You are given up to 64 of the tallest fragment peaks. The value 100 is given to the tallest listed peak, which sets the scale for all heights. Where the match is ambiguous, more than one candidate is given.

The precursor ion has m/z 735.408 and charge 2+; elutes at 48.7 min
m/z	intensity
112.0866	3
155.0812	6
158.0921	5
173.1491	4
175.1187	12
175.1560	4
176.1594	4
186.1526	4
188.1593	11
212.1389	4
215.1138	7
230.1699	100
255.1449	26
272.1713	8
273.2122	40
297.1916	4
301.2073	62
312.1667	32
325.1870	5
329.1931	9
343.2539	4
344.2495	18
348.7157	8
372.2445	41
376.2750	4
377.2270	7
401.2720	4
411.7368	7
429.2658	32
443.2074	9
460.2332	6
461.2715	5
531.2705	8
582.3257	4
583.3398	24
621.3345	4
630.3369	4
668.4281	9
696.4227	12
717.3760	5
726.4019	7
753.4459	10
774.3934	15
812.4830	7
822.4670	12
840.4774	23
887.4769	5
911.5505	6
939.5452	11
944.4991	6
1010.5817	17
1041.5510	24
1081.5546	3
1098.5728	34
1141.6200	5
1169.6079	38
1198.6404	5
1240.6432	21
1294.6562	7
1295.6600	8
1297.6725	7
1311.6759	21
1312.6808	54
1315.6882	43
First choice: (+229.16)-AAGPGLGSVAMGPR (confidence 99%)
Chemical formula: C60[13C]4H109N18[15N]O18S | Backbone bonds with an ion: 13 of 13 | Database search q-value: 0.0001 | Protein match: AT-rich interactive domain-containing protein 1A (Arid1a, A2BH40) | Residues: 1264-1277 | Order taken from the database: none
Fragment matches: imm. R-NH3 112.0866; internal GP 155.0812; y1-NH3 158.0921; y1 175.1187; whole tag 230.1699; y2-NH3 255.1449; y2 272.1713; a1 273.2122; b1 301.2073; y3-NH3 312.1667; internal GPGL 325.1870; y3 329.1931; a2 344.2495; b2 372.2445; a3 401.2720; b3 429.2658; y4-NH3 443.2074; y4 460.2332; y5 531.2705; b5 583.3398; y6 630.3369; a6 668.4281; b6 696.4227; y7 717.3760; parent-H2O 2+ 726.4019; b7 753.4459; y8 774.3934; a8 812.4830; b8-H2O 822.4670; b8 840.4774; y9 887.4769; a9 911.5505; b9 939.5452; y10 944.4991; b10 1010.5817; y11 1041.5510; y12-NH3 1081.5546; y12 1098.5728; b11 1141.6200; y13 1169.6079; b12 1198.6404

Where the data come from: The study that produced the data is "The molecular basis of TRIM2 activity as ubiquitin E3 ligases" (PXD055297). The study covers Homo sapiens and Mus musculus. Conditions of this sample: method: TMT isobaric labelling, high pH reversed-phase fractionation, nanoLC-MS/MS DDA; fraction: fraction 11. Peptides were produced with trypsin as the protease. Fragmentation mode: HCD.